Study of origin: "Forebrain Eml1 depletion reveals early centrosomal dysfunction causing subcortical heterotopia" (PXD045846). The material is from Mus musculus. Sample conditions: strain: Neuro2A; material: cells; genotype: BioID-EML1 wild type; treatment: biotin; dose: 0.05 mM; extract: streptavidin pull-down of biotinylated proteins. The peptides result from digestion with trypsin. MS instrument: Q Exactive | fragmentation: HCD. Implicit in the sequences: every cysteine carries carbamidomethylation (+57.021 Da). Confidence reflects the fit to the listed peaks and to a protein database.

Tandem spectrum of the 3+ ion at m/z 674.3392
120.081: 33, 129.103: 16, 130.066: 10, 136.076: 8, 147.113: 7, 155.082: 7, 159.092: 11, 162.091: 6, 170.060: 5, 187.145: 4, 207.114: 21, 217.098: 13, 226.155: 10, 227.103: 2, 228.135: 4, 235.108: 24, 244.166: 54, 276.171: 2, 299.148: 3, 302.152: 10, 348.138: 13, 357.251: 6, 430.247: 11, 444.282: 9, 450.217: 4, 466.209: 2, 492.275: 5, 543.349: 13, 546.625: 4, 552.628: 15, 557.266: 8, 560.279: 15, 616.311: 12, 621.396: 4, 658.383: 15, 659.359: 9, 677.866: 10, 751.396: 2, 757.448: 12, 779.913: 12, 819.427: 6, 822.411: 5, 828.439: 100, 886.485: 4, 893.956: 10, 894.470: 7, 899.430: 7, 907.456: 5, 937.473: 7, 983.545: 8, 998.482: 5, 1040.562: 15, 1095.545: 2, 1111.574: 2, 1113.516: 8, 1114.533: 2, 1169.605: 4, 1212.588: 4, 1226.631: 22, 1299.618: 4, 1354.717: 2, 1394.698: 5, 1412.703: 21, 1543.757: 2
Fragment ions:
147.113 → y1 +K
244.166 → y2 +P
357.251 → y3 +L
444.282 → y4 +S
543.349 → y5 +V
658.383 → y6 +D
757.448 → y7 +V
886.485 → y8 +E
983.545 → y9 +P
492.275 → y9++
1040.562 → y10 +G
1169.605 → y11 +E
1226.631 → y12 +G
1354.717 → y13 +K
677.866 → y13++
751.396 → y14++ +F
779.913 → y15++ +G
828.439 → y16++ +P
552.628 → y16+++
893.956 → y17++ +M
937.473 → y18++ +S
235.108 → b2 +FS
129.103 → y1-H2O
226.155 → y2-H2O
819.427 → y16-H2O++
217.098 → b2-H2O
348.138 → b3-H2O
207.114 → a2
155.082 → int PG
227.103 → int PE
276.171 → int FK
302.152 → int PGF
430.247 → int PGFK
616.311 → int PGFKGE
120.081 → F immonium
Best candidate: FSMPGFKGEGPEVDVSLPK (99%)
Elemental formula: C92H141N21O28S
Calculated mass: 2019.9976 Da
Precursor error: -0.9 ppm
Cleavages seen: 18 of 18
Protein: AHNAK nucleoprotein (Ahnak, E9Q616)
Precursor neutral mass: 2019.996 Da